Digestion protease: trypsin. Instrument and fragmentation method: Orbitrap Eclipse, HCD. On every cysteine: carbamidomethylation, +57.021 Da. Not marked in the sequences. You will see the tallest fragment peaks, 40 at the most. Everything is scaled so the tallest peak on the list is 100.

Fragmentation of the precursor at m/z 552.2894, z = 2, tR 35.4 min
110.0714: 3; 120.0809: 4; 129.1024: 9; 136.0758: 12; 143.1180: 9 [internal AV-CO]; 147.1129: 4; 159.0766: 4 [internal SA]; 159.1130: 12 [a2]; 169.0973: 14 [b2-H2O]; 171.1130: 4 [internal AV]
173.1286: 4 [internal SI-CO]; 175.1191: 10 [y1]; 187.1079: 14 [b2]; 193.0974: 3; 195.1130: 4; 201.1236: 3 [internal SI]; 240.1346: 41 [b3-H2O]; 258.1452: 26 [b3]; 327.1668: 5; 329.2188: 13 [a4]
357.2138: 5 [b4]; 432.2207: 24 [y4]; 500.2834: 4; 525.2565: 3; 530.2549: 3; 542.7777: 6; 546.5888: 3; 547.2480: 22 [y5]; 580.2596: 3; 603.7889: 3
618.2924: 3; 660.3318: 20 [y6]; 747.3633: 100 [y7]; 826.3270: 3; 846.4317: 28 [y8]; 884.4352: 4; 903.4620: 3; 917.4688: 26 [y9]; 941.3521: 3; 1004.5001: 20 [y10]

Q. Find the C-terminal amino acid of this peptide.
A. It is arginine (R).

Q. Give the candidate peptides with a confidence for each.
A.
* VSAVSIDGAER	99%

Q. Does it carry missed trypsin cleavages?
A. Count: 0.

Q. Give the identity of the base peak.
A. That's y7 at m/z 747.3633, in other words the last 7 residues (SIDGAER), charge 1+.

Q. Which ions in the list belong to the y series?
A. y1, y4, y5, y6, y7, y8, y9 and y10.